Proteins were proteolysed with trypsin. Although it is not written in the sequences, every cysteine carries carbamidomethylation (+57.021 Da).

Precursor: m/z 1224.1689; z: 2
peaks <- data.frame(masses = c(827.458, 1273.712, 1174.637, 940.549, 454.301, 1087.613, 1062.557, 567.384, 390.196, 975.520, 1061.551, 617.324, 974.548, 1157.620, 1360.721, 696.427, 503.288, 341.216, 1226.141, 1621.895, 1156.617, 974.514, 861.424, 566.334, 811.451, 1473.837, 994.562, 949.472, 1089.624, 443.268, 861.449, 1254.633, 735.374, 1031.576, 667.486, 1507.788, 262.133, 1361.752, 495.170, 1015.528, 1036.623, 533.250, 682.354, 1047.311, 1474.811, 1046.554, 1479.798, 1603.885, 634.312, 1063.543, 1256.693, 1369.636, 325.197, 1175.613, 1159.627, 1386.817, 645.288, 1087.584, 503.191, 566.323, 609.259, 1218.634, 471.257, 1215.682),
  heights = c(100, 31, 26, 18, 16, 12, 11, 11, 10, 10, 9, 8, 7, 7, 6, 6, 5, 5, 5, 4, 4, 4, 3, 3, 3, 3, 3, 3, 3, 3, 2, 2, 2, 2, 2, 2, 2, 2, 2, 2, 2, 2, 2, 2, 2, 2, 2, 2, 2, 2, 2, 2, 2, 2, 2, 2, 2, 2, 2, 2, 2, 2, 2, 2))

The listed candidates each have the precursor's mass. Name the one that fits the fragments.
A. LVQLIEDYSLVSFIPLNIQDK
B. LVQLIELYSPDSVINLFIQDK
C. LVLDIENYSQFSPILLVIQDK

Which one? A, LVQLIEDYSLVSFIPLNIQDK. Counting the matched b and y ions gives 19 for A, 7 for B and 4 for C.

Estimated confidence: 0.99
Fragment matches:
- b3+, 341.22
- y3+, 390.20
- b4+, 454.30
- EDYS internal, 495.17
- y4+, 503.29
- b5+, 567.38
- y5+, 617.32
- b6+, 696.43
- b7+, 811.45
- y7+, 827.46
- y8+, 940.55
- b8+, 974.51
- b9+, 1061.55
- b9+ iso1, 1062.56
- y9+, 1087.61
- b10-H2O+, 1156.62
- b10-NH3+, 1157.62
- b10+, 1174.64
- precursor-NH3++, 1215.68
- b11-NH3+, 1256.69
- b11+, 1273.71
- b12+, 1360.72
- y12+, 1386.82
- y13+, 1473.84
- a13+, 1479.80
- b13+, 1507.79
- b14-NH3+, 1603.89